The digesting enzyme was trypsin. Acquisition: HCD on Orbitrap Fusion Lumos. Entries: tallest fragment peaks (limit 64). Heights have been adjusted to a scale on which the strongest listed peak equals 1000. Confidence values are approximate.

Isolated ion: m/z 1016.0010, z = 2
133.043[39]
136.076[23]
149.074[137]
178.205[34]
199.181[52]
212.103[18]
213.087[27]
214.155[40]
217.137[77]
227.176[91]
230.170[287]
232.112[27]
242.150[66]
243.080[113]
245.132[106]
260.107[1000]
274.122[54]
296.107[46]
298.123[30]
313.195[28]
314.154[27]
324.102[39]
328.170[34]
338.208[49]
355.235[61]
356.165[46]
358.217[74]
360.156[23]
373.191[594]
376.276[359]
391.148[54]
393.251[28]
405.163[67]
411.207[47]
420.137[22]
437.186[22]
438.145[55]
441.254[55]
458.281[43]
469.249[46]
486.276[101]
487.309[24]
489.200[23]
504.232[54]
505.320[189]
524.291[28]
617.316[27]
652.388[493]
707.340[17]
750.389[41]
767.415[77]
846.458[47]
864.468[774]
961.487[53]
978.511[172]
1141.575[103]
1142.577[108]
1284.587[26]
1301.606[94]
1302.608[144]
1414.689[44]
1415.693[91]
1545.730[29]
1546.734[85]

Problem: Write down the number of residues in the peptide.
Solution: It has 14 residues.

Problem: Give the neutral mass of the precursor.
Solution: 2029.987 Da [(m/z − 1.00728) × 2].

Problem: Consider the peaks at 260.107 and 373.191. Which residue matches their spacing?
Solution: Gap 113.084: leucine or isoleucine (L/I), residue mass 113.084.

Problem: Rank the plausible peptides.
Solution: MQLIMLC[+57.0215]YNPDFEK[+229.1629] (99%)

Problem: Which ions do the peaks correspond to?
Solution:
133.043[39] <imm(C(cam))>
136.076[23] <imm(Y)>
149.074[137] <unassigned>
178.205[34] <unassigned>
199.181[52] <int LI-CO>
212.103[18] <int NP>
213.087[27] <int PD>
214.155[40] <int QL-CO>
217.137[77] <int IM-CO>
227.176[91] <int LI>
230.170[287] <whole tag>
232.112[27] <a2>
242.150[66] <int QL>
243.080[113] <b2-NH3>
245.132[106] <int IM>
260.107[1000] <b2>
274.122[54] <int LC[+57.0215]>
296.107[46] <int C[+57.0215]Y-CO>
298.123[30] <unassigned>
313.195[28] <unassigned>
314.154[27] <unassigned>
324.102[39] <int C[+57.0215]Y>
328.170[34] <unassigned>
338.208[49] <unassigned>
355.235[61] <int QLI>
356.165[46] <b3-NH3>
358.217[74] <int LIM>
360.156[23] <int PDF>
373.191[594] <b3>
376.276[359] <y1>
391.148[54] <unassigned>
393.251[28] <unassigned>
405.163[67] <int MLC[+57.0215]>
411.207[47] <unassigned>
420.137[22] <unassigned>
437.186[22] <int LC[+57.0215]Y>
438.145[55] <int C[+57.0215]YN>
441.254[55] <unassigned>
458.281[43] <a4>
469.249[46] <b4-NH3>
486.276[101] <b4>
487.309[24] <y2-H2O>
489.200[23] <int PDFE>
504.232[54] <unassigned>
505.320[189] <y2>
524.291[28] <unassigned>
617.316[27] <b5>
652.388[493] <y3>
707.340[17] <unassigned>
750.389[41] <y4-NH3>
767.415[77] <y4>
846.458[47] <y5-H2O>
864.468[774] <y5>
961.487[53] <y6-NH3>
978.511[172] <y6>
1141.575[103] <y7>
1142.577[108] <y7 M+1>
1284.587[26] <y8-NH3>
1301.606[94] <y8>
1302.608[144] <y8 M+1>
1414.689[44] <y9>
1415.693[91] <unassigned>
1545.730[29] <y10>
1546.734[85] <unassigned>

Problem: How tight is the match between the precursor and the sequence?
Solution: The calculated value is m/z 1016.0012, and the resulting error is -0.2 ppm.